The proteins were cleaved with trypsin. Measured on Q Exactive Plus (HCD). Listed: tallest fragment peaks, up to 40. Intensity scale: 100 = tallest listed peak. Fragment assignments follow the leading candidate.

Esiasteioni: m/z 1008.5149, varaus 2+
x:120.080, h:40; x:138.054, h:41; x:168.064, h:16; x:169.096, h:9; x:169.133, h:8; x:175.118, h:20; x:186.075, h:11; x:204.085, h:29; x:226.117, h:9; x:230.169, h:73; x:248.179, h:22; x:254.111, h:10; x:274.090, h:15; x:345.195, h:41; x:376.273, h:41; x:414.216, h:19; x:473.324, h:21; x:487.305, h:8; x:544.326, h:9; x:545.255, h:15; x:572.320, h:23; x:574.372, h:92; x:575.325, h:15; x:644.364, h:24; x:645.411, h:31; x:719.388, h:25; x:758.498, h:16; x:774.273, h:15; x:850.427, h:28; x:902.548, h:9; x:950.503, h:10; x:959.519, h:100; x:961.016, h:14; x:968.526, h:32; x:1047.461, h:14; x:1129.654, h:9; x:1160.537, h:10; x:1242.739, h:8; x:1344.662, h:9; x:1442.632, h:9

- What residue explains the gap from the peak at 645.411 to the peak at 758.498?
  Gap of 113.087 observed, consistent with residue mass 113.084 for leucine or isoleucine (L/I).

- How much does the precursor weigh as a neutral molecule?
  It comes to 2015.015 Da, via (m/z − 1.00728) × 2.

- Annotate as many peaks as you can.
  {"169.096": "int(AP)", "230.169": "cleaved tag", "345.195": "b1", "376.273": "y1", "414.216": "b2-H3PO4", "545.255": "b3-H3PO4", "574.372": "y3", "645.411": "y4", "758.498": "y5", "774.273": "b4", "959.519": "p-H3PO4++", "1047.461": "b7-H3PO4", "1129.654": "y8", "1160.537": "b8-H3PO4", "1242.739": "y9", "1344.662": "b10-H3PO4", "1442.632": "b10"}

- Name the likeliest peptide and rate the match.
  * [TMT6plex]-DS[Phospho]MMIEEILAPTK[TMT6plex] [secure, 99%]

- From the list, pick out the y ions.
  y1, y3, y4, y5, y8 and y9.

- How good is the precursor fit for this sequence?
  The deviation from the calculated m/z of 1008.5136 is +1.3 ppm.

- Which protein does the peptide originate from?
  Ankyrin-3 isoform X8 (ank3a, A0A8M9PCL5), residues 917 to 929; number of other genes with the same peptide: 1.

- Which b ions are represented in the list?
  b1, b4 and b10.